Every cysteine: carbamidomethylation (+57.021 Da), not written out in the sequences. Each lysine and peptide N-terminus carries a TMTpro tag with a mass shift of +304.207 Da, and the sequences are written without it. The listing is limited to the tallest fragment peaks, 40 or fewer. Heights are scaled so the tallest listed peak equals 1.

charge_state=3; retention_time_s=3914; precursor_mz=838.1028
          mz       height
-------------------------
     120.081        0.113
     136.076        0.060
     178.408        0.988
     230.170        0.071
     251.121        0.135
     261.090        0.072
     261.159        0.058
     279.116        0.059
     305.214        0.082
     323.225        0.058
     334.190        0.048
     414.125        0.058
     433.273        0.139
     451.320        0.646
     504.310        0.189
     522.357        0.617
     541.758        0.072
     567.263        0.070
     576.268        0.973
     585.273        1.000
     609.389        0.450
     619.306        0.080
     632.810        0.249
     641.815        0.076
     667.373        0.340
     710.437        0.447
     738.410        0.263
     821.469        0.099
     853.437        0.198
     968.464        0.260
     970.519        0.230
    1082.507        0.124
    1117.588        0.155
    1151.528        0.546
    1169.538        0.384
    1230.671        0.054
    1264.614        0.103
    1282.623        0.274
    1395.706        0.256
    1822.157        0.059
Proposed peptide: QAYADDNSLLFMETSAK
Probability correct: 99%
PTMs: only the fixed ones; Intensity explained: 63%; Backbone bonds with an ion: 15 of 16; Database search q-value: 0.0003; Measured neutral mass: 2511.287 Da; Cleavage: one end was not made by the enzyme; Residues the ladder does not order: M12-E13
Marked peaks:
y1 +K 451.32
y2 +A 522.36
y3 +S 609.39
y4 +T 710.44
y6 +ME 970.52
y7 +F 1117.59
y8 +L 1230.67
b1 +Q 433.27
b2 +A 504.31
b3 +Y 667.37
b4 +A 738.41
b5 +D 853.44
b6 +D 968.46
b7 +N 1082.51
b8 +S 1169.54
b9 +L 1282.62
b10 +L 1395.71
y5-H2O 821.47
b8-H2O 1151.53
b9-H2O 1264.61
internal FM-CO 251.12
internal ME 261.09
internal LF 261.16
internal FM 279.12
imm F 120.08
imm Y 136.08
whole tag 305.21

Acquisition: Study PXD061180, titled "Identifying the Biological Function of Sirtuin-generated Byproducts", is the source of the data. The sample material stems from Homo sapiens. Experimental condition: strain: HCT116; material: cell lysate; extract: soluble fraction after 48-58 °C heat gradient; multiplexed treatments: water control, O-acetyl-ADP-ribose, ADP-ribose, nicotinamide, NAD, AMP (1 mM each). Protease for the digest: trypsin. Run on Orbitrap Fusion Lumos, fragmented with HCD.